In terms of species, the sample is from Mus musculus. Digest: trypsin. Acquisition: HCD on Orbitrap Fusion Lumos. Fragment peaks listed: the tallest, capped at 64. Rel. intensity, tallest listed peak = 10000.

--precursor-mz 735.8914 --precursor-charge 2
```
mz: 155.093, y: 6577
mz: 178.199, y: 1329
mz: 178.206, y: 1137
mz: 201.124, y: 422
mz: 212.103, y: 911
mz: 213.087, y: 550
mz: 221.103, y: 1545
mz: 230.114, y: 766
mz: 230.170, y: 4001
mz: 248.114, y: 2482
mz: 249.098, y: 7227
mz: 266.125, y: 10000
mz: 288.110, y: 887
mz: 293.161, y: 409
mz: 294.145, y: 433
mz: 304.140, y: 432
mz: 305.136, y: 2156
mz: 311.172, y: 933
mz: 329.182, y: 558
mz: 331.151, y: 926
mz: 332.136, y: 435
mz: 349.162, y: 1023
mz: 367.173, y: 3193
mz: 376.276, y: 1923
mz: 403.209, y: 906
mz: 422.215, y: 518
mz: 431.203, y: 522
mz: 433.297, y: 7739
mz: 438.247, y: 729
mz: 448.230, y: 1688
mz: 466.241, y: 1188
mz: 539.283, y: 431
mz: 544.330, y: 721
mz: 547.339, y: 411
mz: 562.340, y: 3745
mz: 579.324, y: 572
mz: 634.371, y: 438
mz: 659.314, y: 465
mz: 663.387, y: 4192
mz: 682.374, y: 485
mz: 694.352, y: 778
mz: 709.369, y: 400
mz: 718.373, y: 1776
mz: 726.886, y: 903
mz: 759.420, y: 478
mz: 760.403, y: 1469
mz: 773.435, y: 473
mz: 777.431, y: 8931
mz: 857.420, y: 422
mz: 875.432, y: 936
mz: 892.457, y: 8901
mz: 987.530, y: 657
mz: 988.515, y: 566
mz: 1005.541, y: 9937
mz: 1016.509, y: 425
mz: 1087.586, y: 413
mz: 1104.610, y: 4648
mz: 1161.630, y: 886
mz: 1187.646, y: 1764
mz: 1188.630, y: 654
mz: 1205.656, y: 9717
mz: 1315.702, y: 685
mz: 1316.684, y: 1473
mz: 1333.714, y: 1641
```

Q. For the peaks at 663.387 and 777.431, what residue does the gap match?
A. The peaks are 114.044 apart, matching asparagine (N) with residue mass 114.043.

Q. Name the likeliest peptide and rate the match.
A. HQTVLDNTEGK(tmt)
Chance of being right: 99%

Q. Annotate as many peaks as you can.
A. TV internal 201.12, QT-H2O internal 212.10, QT internal 230.11, whole tag 230.17, b2-H2O 248.11, b2-NH3 249.10, b2 266.13, QTV-H2O internal 311.17, QTV internal 329.18, b3-H2O 349.16, b3 367.17, y1 376.28, y2 433.30, a4 438.25, b4-H2O 448.23, b4 466.24, y3-H2O 544.33, y3 562.34, b5 579.32, y4 663.39, b6 694.35, p-H2O++ 726.89, y5-H2O 759.42, y5-NH3 760.40, y5 777.43, y6-NH3 875.43, y6 892.46, y7-H2O 987.53, y7-NH3 988.52, y7 1005.54, y8-NH3 1087.59, y8 1104.61, y9-H2O 1187.65, y9-NH3 1188.63, y9 1205.66, y10-H2O 1315.70, y10-NH3 1316.68, y10 1333.71

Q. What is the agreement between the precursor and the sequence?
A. Taking 735.8911 as the calculated m/z, the error equals +0.4 ppm.

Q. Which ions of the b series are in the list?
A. b2, b3, b4, b5 and b6.